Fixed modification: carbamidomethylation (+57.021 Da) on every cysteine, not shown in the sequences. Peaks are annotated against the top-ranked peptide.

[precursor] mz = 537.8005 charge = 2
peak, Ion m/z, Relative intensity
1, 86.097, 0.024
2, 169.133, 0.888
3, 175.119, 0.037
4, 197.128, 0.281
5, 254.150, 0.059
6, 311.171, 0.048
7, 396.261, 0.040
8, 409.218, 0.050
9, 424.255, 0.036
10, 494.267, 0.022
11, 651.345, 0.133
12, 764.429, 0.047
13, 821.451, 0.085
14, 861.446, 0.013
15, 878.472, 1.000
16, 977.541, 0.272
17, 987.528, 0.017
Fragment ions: y1 +R at 175.12, y3 +YA at 409.22, y5 +LE at 651.35, y6 +L at 764.43, y7 +G at 821.45, y8 +G at 878.47, y9 +V at 977.54, b2 +PV at 197.13, b3 +G at 254.15, b4 +G at 311.17, b5 +L at 424.26, y8-NH3 at 861.45, a2 at 169.13, a5 at 396.26, Imm-L/I at 86.10
What it could be:
- PVGGLLEYAR - 99%
Modified residues: none | Chemical formula: C49H79N13O14 | Theoretical neutral mass: 1073.5869 Da | Explained intensity: 99% | Bond coverage: 7 of 9 | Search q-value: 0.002 | Organism: Homo sapiens | Stretches of unproven order: L6-E7, Y8-A9

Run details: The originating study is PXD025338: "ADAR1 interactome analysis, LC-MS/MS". The sample analysed here came from Homo sapiens. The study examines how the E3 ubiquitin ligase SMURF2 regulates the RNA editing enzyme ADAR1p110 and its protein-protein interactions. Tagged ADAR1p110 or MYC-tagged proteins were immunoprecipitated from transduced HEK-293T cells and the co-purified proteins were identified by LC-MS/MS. Conditions of this sample: strain: HEK-293T; material: cells. Protease used: trypsin. Measured on Q Exactive (HCD).